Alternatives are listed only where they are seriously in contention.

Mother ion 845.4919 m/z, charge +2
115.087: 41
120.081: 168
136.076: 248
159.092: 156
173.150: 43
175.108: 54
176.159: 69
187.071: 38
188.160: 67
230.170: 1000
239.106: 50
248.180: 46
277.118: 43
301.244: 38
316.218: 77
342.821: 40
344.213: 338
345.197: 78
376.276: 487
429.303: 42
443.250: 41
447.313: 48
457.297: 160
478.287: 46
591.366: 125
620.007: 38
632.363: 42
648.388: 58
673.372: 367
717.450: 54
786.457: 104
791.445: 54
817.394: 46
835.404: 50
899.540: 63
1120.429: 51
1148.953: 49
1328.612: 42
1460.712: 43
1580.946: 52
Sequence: [TMT6plex]-NISELIAEGSAK[TMT6plex]
Certainty: 99%
Molecular formula: C68[13C]8H130N16[15N]2O24
Monoisotopic mass: 1688.9714 Da
Precursor mass error: -1.3 ppm
Intensity explained: 63%
Bonds covered: 8 of 11
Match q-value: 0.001
Observed mass: 1688.969 Da
Peak annotations:
115.087: 41 [unassigned]
120.081: 168 [unassigned]
136.076: 248 [unassigned]
159.092: 156 [unassigned]
173.150: 43 [unassigned]
175.108: 54 [unassigned]
176.159: 69 [unassigned]
187.071: 38 [int(EG)]
188.160: 67 [unassigned]
230.170: 1000 [intact tag]
239.106: 50 [unassigned]
248.180: 46 [unassigned]
277.118: 43 [unassigned]
301.244: 38 [unassigned]
316.218: 77 [a1]
342.821: 40 [unassigned]
344.213: 338 [b1]
345.197: 78 [unassigned]
376.276: 487 [y1]
429.303: 42 [a2]
443.250: 41 [int(ISEL)]
447.313: 48 [y2]
457.297: 160 [b2]
478.287: 46 [unassigned]
591.366: 125 [y4]
620.007: 38 [unassigned]
632.363: 42 [unassigned]
648.388: 58 [unassigned]
673.372: 367 [b4]
717.450: 54 [unassigned]
786.457: 104 [b5]
791.445: 54 [y6]
817.394: 46 [unassigned]
835.404: 50 [unassigned]
899.540: 63 [b6]
1120.429: 51 [unassigned]
1148.953: 49 [unassigned]
1328.612: 42 [unassigned]
1460.712: 43 [unassigned]
1580.946: 52 [unassigned]

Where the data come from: The proteins had been digested by trypsin. Fragmentation by HCD; spectra measured on Q Exactive.